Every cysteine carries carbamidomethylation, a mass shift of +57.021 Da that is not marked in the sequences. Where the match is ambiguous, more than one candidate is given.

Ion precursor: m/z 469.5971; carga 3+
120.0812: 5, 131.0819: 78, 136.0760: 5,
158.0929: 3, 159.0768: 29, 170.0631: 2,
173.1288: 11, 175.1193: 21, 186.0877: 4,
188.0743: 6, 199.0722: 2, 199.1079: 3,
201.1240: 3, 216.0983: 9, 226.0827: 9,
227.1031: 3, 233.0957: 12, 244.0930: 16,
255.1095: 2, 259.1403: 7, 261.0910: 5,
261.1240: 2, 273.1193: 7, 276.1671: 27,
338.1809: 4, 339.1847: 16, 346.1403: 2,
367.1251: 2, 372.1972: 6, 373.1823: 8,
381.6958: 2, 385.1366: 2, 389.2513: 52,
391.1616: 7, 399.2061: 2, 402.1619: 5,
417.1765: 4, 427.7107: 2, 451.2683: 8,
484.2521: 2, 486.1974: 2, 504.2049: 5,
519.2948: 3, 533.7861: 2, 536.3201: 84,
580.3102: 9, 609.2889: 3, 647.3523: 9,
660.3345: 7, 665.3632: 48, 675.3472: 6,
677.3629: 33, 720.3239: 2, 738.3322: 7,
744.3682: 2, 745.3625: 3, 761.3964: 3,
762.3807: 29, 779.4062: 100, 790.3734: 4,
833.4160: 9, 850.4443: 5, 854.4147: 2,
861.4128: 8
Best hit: QIVVIGHGAEEVR [highly likely, 90%]
Error: +1.2 ppm; Backbone bonds with an ion: 5 of 12; Order not fixed by the main ion series: Q1-V3, G6-H7, G8-V12
Peak assignments: {"y1": 175.12, "y6": 660.33, "y1-17": 158.09, "y8^2": 427.71, "y8": 854.41, "y9^2": 484.25, "y10^2": 533.79}

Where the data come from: Organism of origin: Moorella thermoacetica ATCC 39073. Sample conditions: strain: ATCC 39073. Digestion: trypsin. Acquisition: HCD on Orbitrap Fusion Lumos.